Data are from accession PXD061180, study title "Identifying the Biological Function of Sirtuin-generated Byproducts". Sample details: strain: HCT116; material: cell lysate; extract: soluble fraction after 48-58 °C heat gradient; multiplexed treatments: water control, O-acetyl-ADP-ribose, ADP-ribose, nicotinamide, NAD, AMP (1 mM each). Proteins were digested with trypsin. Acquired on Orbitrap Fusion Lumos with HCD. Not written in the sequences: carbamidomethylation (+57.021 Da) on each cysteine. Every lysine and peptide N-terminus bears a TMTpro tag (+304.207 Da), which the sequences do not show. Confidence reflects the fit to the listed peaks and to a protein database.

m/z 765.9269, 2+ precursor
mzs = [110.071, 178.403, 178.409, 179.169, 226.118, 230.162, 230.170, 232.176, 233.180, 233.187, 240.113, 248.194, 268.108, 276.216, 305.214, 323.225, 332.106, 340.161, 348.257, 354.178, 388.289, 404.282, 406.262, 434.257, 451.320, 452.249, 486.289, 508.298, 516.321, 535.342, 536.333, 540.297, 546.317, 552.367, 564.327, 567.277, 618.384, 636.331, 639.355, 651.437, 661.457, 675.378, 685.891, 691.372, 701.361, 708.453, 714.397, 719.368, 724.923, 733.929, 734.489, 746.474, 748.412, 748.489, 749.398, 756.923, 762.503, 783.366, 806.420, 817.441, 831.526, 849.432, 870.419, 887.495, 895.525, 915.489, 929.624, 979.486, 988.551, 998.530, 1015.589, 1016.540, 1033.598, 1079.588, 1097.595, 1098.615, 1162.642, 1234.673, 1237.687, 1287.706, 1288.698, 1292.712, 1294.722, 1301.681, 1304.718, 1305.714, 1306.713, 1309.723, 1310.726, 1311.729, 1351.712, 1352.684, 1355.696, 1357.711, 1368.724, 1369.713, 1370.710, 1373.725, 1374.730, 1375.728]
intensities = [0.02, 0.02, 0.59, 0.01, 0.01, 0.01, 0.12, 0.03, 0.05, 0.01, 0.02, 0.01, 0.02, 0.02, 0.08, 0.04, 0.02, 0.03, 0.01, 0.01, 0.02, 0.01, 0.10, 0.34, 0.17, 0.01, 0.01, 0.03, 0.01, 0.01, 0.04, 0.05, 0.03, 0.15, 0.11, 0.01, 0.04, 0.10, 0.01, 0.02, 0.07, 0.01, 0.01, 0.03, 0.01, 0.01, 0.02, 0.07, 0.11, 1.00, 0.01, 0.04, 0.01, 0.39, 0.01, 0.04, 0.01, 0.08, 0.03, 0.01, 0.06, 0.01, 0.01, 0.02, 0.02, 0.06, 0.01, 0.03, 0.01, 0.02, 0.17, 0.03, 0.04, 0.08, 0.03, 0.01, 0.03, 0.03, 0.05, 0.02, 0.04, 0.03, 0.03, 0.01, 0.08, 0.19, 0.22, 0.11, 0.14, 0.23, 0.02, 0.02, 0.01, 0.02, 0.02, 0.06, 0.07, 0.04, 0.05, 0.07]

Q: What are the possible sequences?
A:
1. EW(ox)M(ox)PVTK	90%

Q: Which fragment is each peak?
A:
305.214,whole tag
406.262,a1
434.257,b1
451.320,y1
535.342,y2-NH3
540.297,y6-H2O^2
552.367,y2
636.331,b2
651.437,y3
719.368,b3-CH4SO
733.929,parent-CH4SO^2
748.489,y4
756.923,parent-H2O^2
783.366,b3
831.526,y5-CH4SO
895.525,y5
915.489,b5-CH4SO
979.486,b5
1016.540,b6-CH4SO
1033.598,y6-CH4SO
1079.588,y6-H2O
1097.595,y6

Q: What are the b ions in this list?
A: b1, b2, b3 and b5.

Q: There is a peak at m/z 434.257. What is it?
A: Assignment for m/z 434.257: b1, i.e. the first residue (E), charge 1+.

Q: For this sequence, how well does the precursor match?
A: By calculation the m/z is 765.9277, which means an error of -1.1 ppm.